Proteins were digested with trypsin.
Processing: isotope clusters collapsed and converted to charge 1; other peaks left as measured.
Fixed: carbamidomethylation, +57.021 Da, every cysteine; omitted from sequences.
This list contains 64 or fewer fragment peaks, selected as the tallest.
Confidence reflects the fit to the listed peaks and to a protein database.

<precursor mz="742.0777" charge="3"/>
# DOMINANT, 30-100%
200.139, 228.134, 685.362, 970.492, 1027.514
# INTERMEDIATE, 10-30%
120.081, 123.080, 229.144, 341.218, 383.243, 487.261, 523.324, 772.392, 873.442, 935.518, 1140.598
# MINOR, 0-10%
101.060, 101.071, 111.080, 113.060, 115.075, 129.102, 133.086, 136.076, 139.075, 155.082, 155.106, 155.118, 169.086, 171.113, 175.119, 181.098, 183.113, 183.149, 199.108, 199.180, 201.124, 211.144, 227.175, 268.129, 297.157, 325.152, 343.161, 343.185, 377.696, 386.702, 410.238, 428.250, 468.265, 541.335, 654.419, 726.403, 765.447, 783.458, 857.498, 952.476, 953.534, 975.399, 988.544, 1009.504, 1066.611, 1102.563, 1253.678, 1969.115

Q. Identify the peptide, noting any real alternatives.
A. NLLSLIESTLLGPTSPTPSQR
P(correct): 99%

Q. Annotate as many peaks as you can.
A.
ion	m/z
immonium Q	101.071
GP internal	155.082
LG internal	171.113
y1	175.119
PT-H2O internal	181.098
LS-H2O internal	183.113
PT internal	199.108
LL-CO internal	199.180
a2	200.139
LS internal	201.124
LL internal	227.175
b2	228.134
b3	341.218
GPTS internal	343.161
y6++	343.185
y7-H2O++	377.696
y7++	386.702
b4-H2O	410.238
b4	428.250
y4	487.261
b5-H2O	523.324
b5	541.335
b6	654.419
y6	685.362
b7-H2O	765.447
y7	772.392
b7	783.458
y8	873.442
y9-H2O	952.476
b9-H2O	953.534
y9	970.492
y10-H2O	1009.504
y10	1027.514
b10-H2O	1066.611
y11	1140.598
y12	1253.678

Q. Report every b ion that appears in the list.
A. b2, b3, b4, b5, b6 and b7.

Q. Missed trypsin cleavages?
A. No, none.

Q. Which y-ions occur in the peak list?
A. y1, y4, y6, y7, y8, y9, y10, y11 and y12.